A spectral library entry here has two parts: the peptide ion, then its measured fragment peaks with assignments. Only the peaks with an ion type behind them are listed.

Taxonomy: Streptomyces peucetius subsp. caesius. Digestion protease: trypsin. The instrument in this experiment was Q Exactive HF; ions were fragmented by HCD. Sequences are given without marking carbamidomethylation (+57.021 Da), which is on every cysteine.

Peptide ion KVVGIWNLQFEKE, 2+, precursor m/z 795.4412
120.081 (int. 100) = immonium F / 159.092 (int. 51) = immonium W / 200.177 (int. 13) = a2 / 210.161 (int. 30) = b2-H2O /
211.145 (int. 16) = b2-NH3 / 228.171 (int. 29) = b2 / 258.144 (int. 13) = y2-H2O / 259.130 (int. 16) = y2-NH3 /
276.157 (int. 79) = y2 / 299.244 (int. 13) = a3 / 309.229 (int. 26) = b3-H2O / 327.241 (int. 34) = b3 /
356.194 (int. 13) = int(NLQ) / 384.264 (int. 13) = b4 / 387.192 (int. 10) = y3-H2O / 405.199 (int. 28) = y3 /
414.215 (int. 16) = int(IWN) / 456.261 (int. 12) = int(VGIW) / 469.351 (int. 30) = a5 / 497.347 (int. 37) = b5 /
503.264 (int. 9) = int(NLQF) / 552.270 (int. 33) = y4 / 662.316 (int. 11) = y5-H2O / 663.299 (int. 13) = y5-NH3 /
680.330 (int. 14) = y5 / 793.410 (int. 26) = y6 / 797.477 (int. 8) = b7 / 907.456 (int. 27) = y7 /
910.550 (int. 8) = b8 / 1038.602 (int. 24) = b9 / 1093.528 (int. 69) = y8 / 1185.669 (int. 14) = b10 /
1263.644 (int. 59) = y10 / 1297.712 (int. 9) = b11-NH3 / 1314.699 (int. 19) = b11 / 1345.702 (int. 8) = y11-NH3 /
1362.704 (int. 66) = y11 / 1461.792 (int. 15) = y12
Probability: 0.99

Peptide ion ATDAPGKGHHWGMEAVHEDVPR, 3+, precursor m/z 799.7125
173.092 (int. 21) = b2 / 175.119 (int. 24) = y1 / 186.124 (int. 9) = y3 2+ / 217.082 (int. 10) = int(TD) /
255.146 (int. 12) = y2-NH3 / 270.109 (int. 79) = b3-H2O / 272.172 (int. 32) = y2 / 275.125 (int. 4) = int(HH) /
283.177 (int. 28) = int(PGK) / 288.119 (int. 77) = b3 / 296.151 (int. 6) = int(HW-CO) / 324.145 (int. 10) = int(HW) /
331.161 (int. 12) = a4 / 341.147 (int. 7) = b4-H2O / 359.156 (int. 21) = b4 / 371.241 (int. 100) = y3 /
376.688 (int. 35) = y6 2+ / 382.135 (int. 7) = int(HED) / 426.222 (int. 5) = y7 2+ / 426.720 (int. 5) = y7 2+ 13C /
477.259 (int. 14) = int(PGKGH) / 481.203 (int. 7) = int(VHED) / 486.270 (int. 31) = y4 / 517.257 (int. 5) = y9-H2O 2+ /
608.283 (int. 6) = b12 2+ / 614.318 (int. 20) = int(PGKGHH) / 615.312 (int. 44) = y5 / 673.803 (int. 5) = b13 2+ /
680.332 (int. 35) = b8-H2O / 698.335 (int. 5) = b8 / 704.007 (int. 11) = y19 3+ / 713.339 (int. 16) = y12 2+ /
742.350 (int. 5) = y20 3+ / 752.370 (int. 68) = y6 / 773.842 (int. 7) = b15 2+ / 781.861 (int. 23) = y13 2+ /
794.041 (int. 6) = parent-NH3 3+ / 807.414 (int. 5) = a9 / 835.402 (int. 17) = b9 / 851.432 (int. 23) = y7 /
870.395 (int. 4) = y15-NH3 2+ / 878.894 (int. 12) = y15 2+ / 922.474 (int. 26) = y8 / 942.940 (int. 5) = y16 2+ /
971.455 (int. 12) = y17 2+ / 972.457 (int. 14) = b10 / 1010.979 (int. 4) = y18-H2O 2+ / 1011.476 (int. 8) = y18-NH3 2+ /
1019.988 (int. 53) = y18 2+ / 1051.518 (int. 20) = y9 / 1113.008 (int. 10) = y20 2+ / 1182.549 (int. 7) = y10 /
1239.580 (int. 71) = y11 / 1425.659 (int. 37) = y12 / 1562.700 (int. 17) = y13 / 1617.755 (int. 4) = a16 /
1645.745 (int. 5) = b16
Probability: 0.99

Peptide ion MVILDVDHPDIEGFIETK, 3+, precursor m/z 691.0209
147.113 (int. 10) = y1 / 203.121 (int. 100) = a2 / 230.151 (int. 3) = y2-H2O / 231.117 (int. 45) = b2 /
248.161 (int. 29) = y2 / 326.171 (int. 5) = int(PDI) / 330.132 (int. 5) = int(DVD) / 342.201 (int. 8) = int(ILD) /
344.200 (int. 5) = b3 / 352.164 (int. 4) = int(VDH) / 359.191 (int. 9) = y3-H2O / 377.202 (int. 7) = y3 /
455.213 (int. 5) = int(PDIE) / 467.189 (int. 5) = int(DVDH) / 490.287 (int. 6) = y4 / 643.324 (int. 5) = y11 2+ /
694.375 (int. 9) = y6 / 807.885 (int. 7) = y14 2+ / 823.417 (int. 4) = y7 / 864.425 (int. 9) = y15 2+ /
905.446 (int. 4) = b8-H2O / 920.969 (int. 7) = y16 2+ / 1148.584 (int. 37) = y10 / 1285.635 (int. 4) = y11
Probability: 0.99

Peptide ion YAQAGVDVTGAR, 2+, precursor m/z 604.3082
84.045 (int. 32) = immonium Q-NH3 / 101.071 (int. 56) = immonium Q / 136.076 (int. 97) = immonium Y / 158.093 (int. 7) = y1-NH3 /
175.118 (int. 18) = y1 / 200.103 (int. 20) = int(AQ) / 207.113 (int. 63) = a2 / 235.107 (int. 29) = b2 /
303.176 (int. 11) = y3 / 363.167 (int. 25) = b3 / 404.225 (int. 17) = y4 / 434.204 (int. 9) = b4 /
478.256 (int. 31) = y10-H2O 2+ / 503.295 (int. 45) = y5 / 618.321 (int. 49) = y6 / 717.386 (int. 18) = y7 /
774.411 (int. 100) = y8 / 845.449 (int. 78) = y9 / 956.475 (int. 17) = y10-NH3 / 973.500 (int. 23) = y10
Probability: 0.99

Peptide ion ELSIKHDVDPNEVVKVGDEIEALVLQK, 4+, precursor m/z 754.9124
212.103 (int. 33) = int(PN) / 213.160 (int. 13) = int(LV) / 215.139 (int. 100) = a2 / 225.124 (int. 21) = b2-H2O /
228.172 (int. 15) = int(VK) / 242.150 (int. 24) = int(LQ) / 243.133 (int. 36) = b2 / 244.094 (int. 11) = int(NE) /
253.093 (int. 10) = int(HD) / 257.161 (int. 24) = y2-H2O / 258.144 (int. 59) = y2-NH3 / 275.171 (int. 35) = y2 /
284.197 (int. 14) = int(ALV) / 302.100 (int. 9) = int(GDE) / 312.155 (int. 23) = b3-H2O / 314.172 (int. 9) = int(IEA) /
327.238 (int. 9) = int(VVK) / 330.166 (int. 11) = b3 / 341.146 (int. 44) = int(PNE) / 341.219 (int. 9) = int(VLQ) /
343.160 (int. 16) = int(NEV) / 388.255 (int. 81) = y3 / 401.167 (int. 10) = int(VGDE) / 403.211 (int. 27) = b7-H2O 2+ /
413.239 (int. 13) = int(EALV) / 440.215 (int. 35) = int(PNEV) / 467.189 (int. 33) = int(HDVD) / 487.325 (int. 71) = y4 /
510.262 (int. 35) = b9-H2O 2+ / 519.269 (int. 20) = b9 2+ / 539.284 (int. 23) = int(PNEVV) / 559.284 (int. 12) = b10-NH3 2+ /
600.408 (int. 46) = y5 / 616.301 (int. 10) = b11-NH3 2+ / 660.708 (int. 9) = y18 3+ / 671.445 (int. 64) = y6 /
680.830 (int. 10) = b12-NH3 2+ / 689.342 (int. 14) = b12 2+ / 689.838 (int. 14) = b12 2+ 13C / 721.414 (int. 10) = y13 2+ /
730.363 (int. 15) = b13-NH3 2+ / 738.873 (int. 8) = b13 2+ / 779.395 (int. 8) = b14-H2O 2+ / 779.884 (int. 8) = b14-NH3 2+ /
782.482 (int. 14) = y7-H2O / 788.410 (int. 11) = b14 2+ / 800.488 (int. 78) = y7 / 805.415 (int. 19) = b7-H2O /
820.483 (int. 11) = y15 2+ / 823.435 (int. 15) = b7 / 885.001 (int. 15) = y16 2+ / 904.481 (int. 19) = b8-H2O /
913.567 (int. 17) = y8 / 922.488 (int. 17) = b8 / 990.538 (int. 11) = y18 2+ / 1019.514 (int. 47) = b9-H2O /
1037.527 (int. 60) = b9 / 1039.537 (int. 9) = y19-NH3 2+ / 1042.623 (int. 12) = y9 / 1214.663 (int. 53) = y11 /
1313.727 (int. 29) = y12 / 1441.818 (int. 18) = y13
Probability: 0.99